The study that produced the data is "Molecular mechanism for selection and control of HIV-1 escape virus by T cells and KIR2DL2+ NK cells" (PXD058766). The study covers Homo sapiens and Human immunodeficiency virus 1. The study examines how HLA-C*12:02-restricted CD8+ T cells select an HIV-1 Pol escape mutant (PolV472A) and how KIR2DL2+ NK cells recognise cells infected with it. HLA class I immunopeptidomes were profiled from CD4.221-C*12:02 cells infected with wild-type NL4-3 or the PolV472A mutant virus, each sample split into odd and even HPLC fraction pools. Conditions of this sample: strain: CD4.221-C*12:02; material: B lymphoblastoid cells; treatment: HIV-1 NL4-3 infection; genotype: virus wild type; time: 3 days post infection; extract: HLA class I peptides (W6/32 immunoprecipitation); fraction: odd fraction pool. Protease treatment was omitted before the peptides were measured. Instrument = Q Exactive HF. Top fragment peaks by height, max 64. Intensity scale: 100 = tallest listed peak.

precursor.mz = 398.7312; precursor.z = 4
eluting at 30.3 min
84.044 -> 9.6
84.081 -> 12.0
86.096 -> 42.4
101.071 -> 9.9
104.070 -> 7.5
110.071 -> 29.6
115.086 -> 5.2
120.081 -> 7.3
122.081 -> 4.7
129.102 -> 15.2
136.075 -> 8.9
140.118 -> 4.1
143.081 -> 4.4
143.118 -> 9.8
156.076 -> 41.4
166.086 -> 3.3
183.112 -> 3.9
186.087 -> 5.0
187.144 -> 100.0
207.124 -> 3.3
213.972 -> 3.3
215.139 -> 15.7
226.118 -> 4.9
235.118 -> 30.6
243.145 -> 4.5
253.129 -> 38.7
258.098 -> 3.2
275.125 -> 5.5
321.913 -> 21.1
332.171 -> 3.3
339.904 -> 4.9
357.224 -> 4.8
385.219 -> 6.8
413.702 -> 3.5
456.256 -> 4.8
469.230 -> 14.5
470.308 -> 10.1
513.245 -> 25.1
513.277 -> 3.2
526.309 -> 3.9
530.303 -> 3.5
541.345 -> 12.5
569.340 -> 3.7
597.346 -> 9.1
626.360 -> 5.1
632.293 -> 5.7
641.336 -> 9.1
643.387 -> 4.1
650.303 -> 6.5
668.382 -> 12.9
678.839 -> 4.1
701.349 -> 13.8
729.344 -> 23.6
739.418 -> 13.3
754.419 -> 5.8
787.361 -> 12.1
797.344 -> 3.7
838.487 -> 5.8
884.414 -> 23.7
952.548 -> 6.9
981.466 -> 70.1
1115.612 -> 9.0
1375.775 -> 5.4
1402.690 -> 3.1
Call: LDRIAGQVAAANKKH
How sure: 99%
Modified residues: none
Precursor error: +0.2 ppm
Share of listed intensity explained: 29%
Protein match: Small ribosomal subunit protein eS19 (RPS19, P39019)
Protein positions: 131-145
Observed mass: 1590.896 Da
Fragment ions:
84.044 -> 9.6 [immonium Q-NH3]
84.081 -> 12.0 [immonium K-NH3]
86.096 -> 42.4 [immonium L/I]
101.071 -> 9.9 [immonium Q]
104.070 -> 7.5 [n/a]
110.071 -> 29.6 [immonium H]
115.086 -> 5.2 [n/a]
120.081 -> 7.3 [n/a]
122.081 -> 4.7 [n/a]
129.102 -> 15.2 [n/a]
136.075 -> 8.9 [n/a]
140.118 -> 4.1 [n/a]
143.081 -> 4.4 [n/a]
143.118 -> 9.8 [n/a]
156.076 -> 41.4 [y1]
166.086 -> 3.3 [n/a]
183.112 -> 3.9 [n/a]
186.087 -> 5.0 [n/a]
187.144 -> 100.0 [n/a]
207.124 -> 3.3 [n/a]
213.972 -> 3.3 [n/a]
215.139 -> 15.7 [n/a]
226.118 -> 4.9 [n/a]
235.118 -> 30.6 [n/a]
243.145 -> 4.5 [n/a]
253.129 -> 38.7 [n/a]
258.098 -> 3.2 [n/a]
275.125 -> 5.5 [n/a]
321.913 -> 21.1 [n/a]
332.171 -> 3.3 [n/a]
339.904 -> 4.9 [n/a]
357.224 -> 4.8 [a3]
385.219 -> 6.8 [b3]
413.702 -> 3.5 [n/a]
456.256 -> 4.8 [int. DRIA]
469.230 -> 14.5 [n/a]
470.308 -> 10.1 [n/a]
513.245 -> 25.1 [n/a]
513.277 -> 3.2 [n/a]
526.309 -> 3.9 [y4]
530.303 -> 3.5 [n/a]
541.345 -> 12.5 [a5]
569.340 -> 3.7 [b5]
597.346 -> 9.1 [y5]
626.360 -> 5.1 [b6]
632.293 -> 5.7 [n/a]
641.336 -> 9.1 [n/a]
643.387 -> 4.1 [n/a]
650.303 -> 6.5 [n/a]
668.382 -> 12.9 [y6]
678.839 -> 4.1 [n/a]
701.349 -> 13.8 [n/a]
729.344 -> 23.6 [n/a]
739.418 -> 13.3 [y7]
754.419 -> 5.8 [b7]
787.361 -> 12.1 [n/a]
797.344 -> 3.7 [n/a]
838.487 -> 5.8 [y8]
884.414 -> 23.7 [n/a]
952.548 -> 6.9 [n/a]
981.466 -> 70.1 [n/a]
1115.612 -> 9.0 [n/a]
1375.775 -> 5.4 [n/a]
1402.690 -> 3.1 [n/a]